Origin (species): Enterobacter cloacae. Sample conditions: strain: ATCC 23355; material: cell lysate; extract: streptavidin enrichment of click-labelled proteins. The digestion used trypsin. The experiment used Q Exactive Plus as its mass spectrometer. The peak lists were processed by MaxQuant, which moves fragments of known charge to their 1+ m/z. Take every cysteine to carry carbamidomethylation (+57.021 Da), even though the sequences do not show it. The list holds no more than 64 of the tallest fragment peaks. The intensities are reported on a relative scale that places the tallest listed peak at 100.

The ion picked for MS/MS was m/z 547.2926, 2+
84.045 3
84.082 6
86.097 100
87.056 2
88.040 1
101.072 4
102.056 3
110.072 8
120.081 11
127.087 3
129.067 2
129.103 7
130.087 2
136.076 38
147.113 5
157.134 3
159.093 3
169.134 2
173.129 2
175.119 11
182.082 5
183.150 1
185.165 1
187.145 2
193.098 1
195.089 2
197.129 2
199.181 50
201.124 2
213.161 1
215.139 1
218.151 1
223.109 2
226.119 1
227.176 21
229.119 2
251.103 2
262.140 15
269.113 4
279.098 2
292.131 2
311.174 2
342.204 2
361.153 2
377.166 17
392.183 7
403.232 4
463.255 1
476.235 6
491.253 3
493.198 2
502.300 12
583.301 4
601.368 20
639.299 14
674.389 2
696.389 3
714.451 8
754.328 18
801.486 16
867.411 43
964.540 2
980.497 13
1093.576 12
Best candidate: ILLDYVDDK 0.99
Formula: C50H80N10O17 | Cleavages seen: 8 of 8 | Source protein: DEAD/DEAH box helicase family protein (HWQ14_10605, A0A7H8UE78) | Protein positions: 231-239 | Neutral mass: 1092.571 Da
Assigned peaks:
84.045 3 ?
84.082 6 imm. K-NH3
86.097 100 imm. L/I
87.056 2 ?
88.040 1 imm. D
101.072 4 ?
102.056 3 ?
110.072 8 ?
120.081 11 ?
127.087 3 ?
129.067 2 ?
129.103 7 y1-H2O
130.087 2 y1-NH3
136.076 38 imm. Y
147.113 5 y1
157.134 3 ?
159.093 3 ?
169.134 2 ?
173.129 2 ?
175.119 11 ?
182.082 5 ?
183.150 1 ?
185.165 1 ?
187.145 2 ?
193.098 1 ?
195.089 2 ?
197.129 2 ?
199.181 50 a2
201.124 2 internal LD-CO
213.161 1 ?
215.139 1 ?
218.151 1 ?
223.109 2 ?
226.119 1 ?
227.176 21 b2
229.119 2 internal LD
251.103 2 internal DY-CO
262.140 15 y2
269.113 4 ?
279.098 2 internal DY
292.131 2 ?
311.174 2 ?
342.204 2 internal LLD
361.153 2 ?
377.166 17 y3
392.183 7 internal LDY
403.232 4 ?
463.255 1 ?
476.235 6 y4
491.253 3 internal LDYV
493.198 2 ?
502.300 12 ?
583.301 4 ?
601.368 20 ?
639.299 14 y5
674.389 2 ?
696.389 3 ?
714.451 8 ?
754.328 18 y6
801.486 16 ?
867.411 43 y7
964.540 2 ?
980.497 13 y8
1093.576 12 precursor